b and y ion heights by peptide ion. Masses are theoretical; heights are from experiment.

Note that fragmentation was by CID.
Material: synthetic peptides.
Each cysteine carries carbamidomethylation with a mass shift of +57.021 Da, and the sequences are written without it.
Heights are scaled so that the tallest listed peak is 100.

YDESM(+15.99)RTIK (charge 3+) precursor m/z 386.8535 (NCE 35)
```
• 147.113 (3) [y(1)]
• 181.126 (1) [y(3)++]
• 259.176 (1) [y(4)++]
• 260.197 (1) [y(2)]
• 279.098 (13) [b(2)]
• 332.694 (2) [y(5)++]
• 361.245 (1) [y(3)]
• 376.210 (11) [y(6)++]
• 399.658 (3) [b(6)++]
• 408.140 (1) [b(3)]
• 440.731 (50) [y(7)++]
• 450.182 (1) [b(7)++]
• 495.172 (1) [b(4)]
• 498.245 (100) [y(8)++]
• 506.724 (1) [b(8)++]
• 517.346 (1) [y(4)]
• 642.208 (1) [b(5)]
• 664.381 (1) [y(5)]
• 751.413 (1) [y(6)]
• 798.309 (1) [b(6)]
• 899.356 (1) [b(7)]
```

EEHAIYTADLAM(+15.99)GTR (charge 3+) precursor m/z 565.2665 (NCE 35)
```
• 175.119 (4) [y(1)]
• 198.579 (1) [b(3)++]
• 234.098 (1) [b(4)++]
• 240.615 (4) [y(4)++]
• 259.092 (1) [b(2)]
• 276.134 (16) [y(5)++]
• 276.167 (16) [y(2)]
• 333.188 (50) [y(3)]
• 372.172 (1) [b(6)++]
• 390.189 (13) [y(7)++]
• 396.151 (1) [b(3)]
• 422.695 (6) [b(7)++]
• 425.708 (9) [y(8)++]
• 458.214 (14) [b(8)++]
• 467.188 (2) [b(4)]
• 476.232 (6) [y(9)++]
• 480.223 (65) [y(4)]
• 515.727 (37) [b(9)++]
• 551.261 (100) [y(5)]
• 572.269 (8) [b(10)++]
• 580.273 (4) [b(5)]
• 607.788 (39) [b(11)++]
• 614.306 (1) [y(11)++]
• 649.824 (2) [y(12)++]
• 664.345 (15) [y(6)]
• 681.306 (38) [b(12)++]
• 709.816 (16) [b(13)++]
• 718.354 (2) [y(13)++]
• 743.336 (6) [b(6)]
• 760.340 (21) [b(14)++]
• 779.372 (26) [y(7)]
• 844.384 (5) [b(7)]
• 850.409 (5) [y(8)]
• 915.421 (9) [b(8)]
• 951.456 (1) [y(9)]
• 1030.448 (20) [b(9)]
• 1114.520 (1) [y(10)]
• 1143.532 (4) [b(10)]
• 1214.569 (1) [b(11)]
• 1227.604 (1) [y(11)]
```

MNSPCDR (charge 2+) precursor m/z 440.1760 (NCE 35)
```
• 175.119 (30) [y(1)]
• 246.091 (68) [b(2)]
• 274.118 (4) [y(4)++]
• 290.146 (3) [y(2)]
• 317.634 (25) [y(5)++]
• 333.123 (36) [b(3)]
• 374.656 (11) [y(6)++]
• 450.177 (7) [y(3)]
• 547.229 (61) [y(4)]
• 590.206 (2) [b(5)]
• 634.261 (100) [y(5)]
• 705.233 (5) [b(6)]
• 748.304 (23) [y(6)]
```

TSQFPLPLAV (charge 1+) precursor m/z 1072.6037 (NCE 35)
```
• 302.207 (1) [y(3)]
• 317.146 (1) [b(3)]
• 399.260 (34) [y(4)]
• 464.214 (11) [b(4)]
• 512.344 (2) [y(5)]
• 561.267 (3) [b(5)]
• 609.397 (95) [y(6)]
• 674.351 (65) [b(6)]
• 756.465 (33) [y(7)]
• 771.404 (2) [b(7)]
• 884.488 (100) [b(8)]
• 884.524 (100) [y(8)]
• 955.525 (80) [b(9)]
• 971.556 (1) [y(9)]
```

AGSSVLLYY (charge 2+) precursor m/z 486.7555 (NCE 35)
```
• 182.081 (36) [y(1)]
• 216.098 (1) [b(3)]
• 303.130 (5) [b(4)]
• 345.145 (35) [y(2)]
• 402.198 (30) [b(5)]
• 458.229 (100) [y(3)]
• 515.282 (22) [b(6)]
• 571.313 (43) [y(4)]
• 628.366 (29) [b(7)]
• 670.381 (2) [y(5)]
• 757.413 (12) [y(6)]
• 791.430 (36) [b(8)]
• 844.445 (3) [y(7)]
• 901.467 (1) [y(8)]
```